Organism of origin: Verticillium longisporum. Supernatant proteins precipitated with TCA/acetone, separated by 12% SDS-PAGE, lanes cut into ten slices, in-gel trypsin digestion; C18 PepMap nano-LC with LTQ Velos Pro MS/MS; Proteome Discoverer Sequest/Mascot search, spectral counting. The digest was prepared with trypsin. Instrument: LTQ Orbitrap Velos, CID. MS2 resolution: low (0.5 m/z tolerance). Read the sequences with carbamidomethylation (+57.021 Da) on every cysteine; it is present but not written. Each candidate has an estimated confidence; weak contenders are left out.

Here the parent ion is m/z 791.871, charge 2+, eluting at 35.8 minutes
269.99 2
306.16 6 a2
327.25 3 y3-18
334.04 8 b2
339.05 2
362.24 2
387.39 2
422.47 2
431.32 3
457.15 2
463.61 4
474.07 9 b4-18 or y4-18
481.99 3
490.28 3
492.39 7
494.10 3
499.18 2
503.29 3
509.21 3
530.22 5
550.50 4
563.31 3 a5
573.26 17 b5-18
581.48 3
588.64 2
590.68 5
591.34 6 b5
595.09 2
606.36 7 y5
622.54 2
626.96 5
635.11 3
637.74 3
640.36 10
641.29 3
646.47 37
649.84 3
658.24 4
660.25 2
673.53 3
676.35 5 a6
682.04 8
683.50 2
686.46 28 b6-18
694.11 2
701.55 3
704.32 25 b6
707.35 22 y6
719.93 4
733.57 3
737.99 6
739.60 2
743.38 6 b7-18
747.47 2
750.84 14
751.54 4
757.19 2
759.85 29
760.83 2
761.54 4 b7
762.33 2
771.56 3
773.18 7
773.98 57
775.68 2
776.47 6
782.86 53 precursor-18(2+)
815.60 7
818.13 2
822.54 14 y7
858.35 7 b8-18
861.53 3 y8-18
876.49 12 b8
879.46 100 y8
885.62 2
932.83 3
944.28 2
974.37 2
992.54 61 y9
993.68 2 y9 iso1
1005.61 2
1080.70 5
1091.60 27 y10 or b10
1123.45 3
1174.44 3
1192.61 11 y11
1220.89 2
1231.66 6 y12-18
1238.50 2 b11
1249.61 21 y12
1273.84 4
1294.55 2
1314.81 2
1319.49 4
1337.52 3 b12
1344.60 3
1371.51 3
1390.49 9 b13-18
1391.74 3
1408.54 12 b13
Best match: M(ox)WGTVIGDTNM(ox)VAR (very strong, 99%)
Mods: oxidation on M1 and oxidation on M11
Chemical formula: C66H107N19O22S2
Share of listed intensity explained: 58%
Bond coverage: 10 of 13
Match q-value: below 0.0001
Observed mass: 1581.727 Da
Order not shown by the fragments: M1-W2, T4-V5, N10-M11